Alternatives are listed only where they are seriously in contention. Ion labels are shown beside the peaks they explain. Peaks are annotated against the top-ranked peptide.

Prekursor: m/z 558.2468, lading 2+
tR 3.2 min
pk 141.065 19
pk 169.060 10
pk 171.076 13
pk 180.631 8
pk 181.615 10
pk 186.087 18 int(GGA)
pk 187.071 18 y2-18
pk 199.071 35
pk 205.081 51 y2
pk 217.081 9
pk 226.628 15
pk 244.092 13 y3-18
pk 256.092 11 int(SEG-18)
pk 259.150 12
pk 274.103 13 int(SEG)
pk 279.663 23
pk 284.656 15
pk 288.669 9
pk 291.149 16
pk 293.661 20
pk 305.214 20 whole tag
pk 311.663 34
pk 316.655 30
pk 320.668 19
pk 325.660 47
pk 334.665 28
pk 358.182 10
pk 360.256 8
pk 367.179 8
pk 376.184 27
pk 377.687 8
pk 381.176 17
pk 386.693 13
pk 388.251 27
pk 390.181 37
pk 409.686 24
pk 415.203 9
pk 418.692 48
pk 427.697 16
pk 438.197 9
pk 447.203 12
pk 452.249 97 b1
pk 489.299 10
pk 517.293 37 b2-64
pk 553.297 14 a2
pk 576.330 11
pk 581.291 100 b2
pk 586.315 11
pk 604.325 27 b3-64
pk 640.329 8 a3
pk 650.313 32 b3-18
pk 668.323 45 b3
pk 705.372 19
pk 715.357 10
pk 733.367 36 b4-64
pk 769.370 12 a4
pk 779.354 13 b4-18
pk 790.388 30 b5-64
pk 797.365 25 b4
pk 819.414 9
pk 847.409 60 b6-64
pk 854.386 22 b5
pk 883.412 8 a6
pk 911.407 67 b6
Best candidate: [TMTpro]-M[Oxidation]ESEGGAD (very high)
Mods: a TMTpro tag on the N-terminus and oxidation on M1; Molecular formula: C37[13C]7H71N9[15N]2O20S; Explained intensity: 52%; Precursor neutral mass: 1114.479 Da

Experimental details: Taxonomy: Homo sapiens. The proteins underwent trypsin digestion. Note that the data were acquired on Orbitrap Eclipse with HCD fragmentation.